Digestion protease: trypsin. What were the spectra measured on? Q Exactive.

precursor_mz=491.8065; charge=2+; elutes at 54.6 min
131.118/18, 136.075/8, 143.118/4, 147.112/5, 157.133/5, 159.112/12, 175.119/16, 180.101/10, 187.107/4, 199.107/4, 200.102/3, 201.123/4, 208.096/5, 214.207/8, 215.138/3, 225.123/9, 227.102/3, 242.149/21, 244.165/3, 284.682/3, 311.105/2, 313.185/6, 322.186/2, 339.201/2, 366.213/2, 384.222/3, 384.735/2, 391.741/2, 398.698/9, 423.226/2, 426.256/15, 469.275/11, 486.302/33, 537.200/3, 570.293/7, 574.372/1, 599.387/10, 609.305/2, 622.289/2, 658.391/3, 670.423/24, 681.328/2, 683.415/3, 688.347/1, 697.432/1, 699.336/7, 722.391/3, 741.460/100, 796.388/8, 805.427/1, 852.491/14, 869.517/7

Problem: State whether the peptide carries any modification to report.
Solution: No reportable modification.

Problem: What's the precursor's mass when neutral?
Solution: Take the m/z, subtract 1.00728, multiply what remains by 2, and you get 981.598 Da.

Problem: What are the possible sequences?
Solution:
1. IQAALPTLR (very strong)

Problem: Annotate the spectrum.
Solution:
| m/z | ion |
|---|---|
| 175.119 | y_1 |
| 199.107 | internal PT |
| 200.102 | internal QA |
| 215.138 | internal TL |
| 225.123 | b_2-NH3 |
| 242.149 | b_2 |
| 313.185 | b_3 |
| 366.213 | b_4-H2O |
| 384.222 | b_4 |
| 426.256 | y_8-H2O++ |
| 469.275 | y_4-NH3 |
| 486.302 | y_4 |
| 599.387 | y_5 |
| 670.423 | y_6 |
| 741.460 | y_7 |
| 852.491 | y_8-NH3 |
| 869.517 | y_8 |